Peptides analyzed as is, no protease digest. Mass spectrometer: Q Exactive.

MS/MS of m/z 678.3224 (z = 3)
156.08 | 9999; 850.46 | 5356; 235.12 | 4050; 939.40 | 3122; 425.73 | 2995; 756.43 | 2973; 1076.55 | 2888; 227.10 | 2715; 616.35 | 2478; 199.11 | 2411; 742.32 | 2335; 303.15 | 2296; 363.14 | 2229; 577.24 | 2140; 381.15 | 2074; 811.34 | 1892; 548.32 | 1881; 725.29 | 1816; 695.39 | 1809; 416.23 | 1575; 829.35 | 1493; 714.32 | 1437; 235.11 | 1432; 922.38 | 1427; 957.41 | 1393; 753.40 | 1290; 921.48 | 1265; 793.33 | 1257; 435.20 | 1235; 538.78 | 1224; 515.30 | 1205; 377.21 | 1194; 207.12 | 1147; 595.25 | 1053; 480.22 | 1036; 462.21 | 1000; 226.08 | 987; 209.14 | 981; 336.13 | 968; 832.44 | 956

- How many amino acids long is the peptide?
  Residues: 17.

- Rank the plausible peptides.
  1. QDHVDFSQPEPHTVLFH | 99%

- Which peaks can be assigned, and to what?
  156.08 -> y1; 303.15 -> y2; 416.23 -> y3; 515.30 -> y4; 616.35 -> y5; 753.40 -> y6; 377.21 -> y6(2+); 850.46 -> y7; 425.73 -> y7(2+); 1076.55 -> y9; 538.78 -> y9(2+); 381.15 -> b3; 480.22 -> b4; 595.25 -> b5; 742.32 -> b6; 829.35 -> b7; 957.41 -> b8; 832.44 -> y7-18; 226.08 -> b2-18; 363.14 -> b3-18; 462.21 -> b4-18; 577.24 -> b5-18; 725.29 -> b6-17; 811.34 -> b7-18; 939.40 -> b8-18; 714.32 -> a6; 199.11 -> internal PE-28; 207.12 -> internal PH-28; 227.10 -> internal PE; 235.11 -> internal FS; 235.12 -> internal PH; 548.32 -> internal PHTVL; 695.39 -> internal PHTVLF